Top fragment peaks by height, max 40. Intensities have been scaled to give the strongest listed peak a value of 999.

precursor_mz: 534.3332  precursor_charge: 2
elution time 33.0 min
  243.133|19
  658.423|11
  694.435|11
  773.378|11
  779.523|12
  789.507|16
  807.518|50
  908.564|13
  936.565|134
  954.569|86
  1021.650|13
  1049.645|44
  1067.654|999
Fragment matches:
m/z 1067.654: parent
m/z 936.565: b8
m/z 807.518: b7
m/z 243.133: y2-H2O
m/z 789.507: b7-H2O
m/z 908.564: a8
m/z 779.523: a7
m/z 694.435: b6
m/z 658.423: y5
Best candidate: [Gln->pyro-Glu]-QAKVRKLEL
How sure: 0.99
Alternatives: none
Mods: cyclisation to pyroglutamate on the N-terminus
Chemical formula: C48H86N14O13
Calculated monoisotopic mass: 1066.6499 Da
Error: +1.8 ppm
Explained intensity: 89%
Backbone bonds with an ion: 4 of 8
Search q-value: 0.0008
Protein: Nucleoprotein TPR (TPR, P12270)
Protein's organism: Homo sapiens

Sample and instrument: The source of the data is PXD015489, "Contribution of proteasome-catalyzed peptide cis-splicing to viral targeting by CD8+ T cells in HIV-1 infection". Sample origin: Homo sapiens. The sample: strain: C8166; material: T cell line cells; treatment: HIV-1 IIIB infection; extract: HLA class I-bound peptides (W6/32 immunoprecipitation). These peptides were analyzed without prior protease digestion. Data were collected on Orbitrap Fusion Lumos.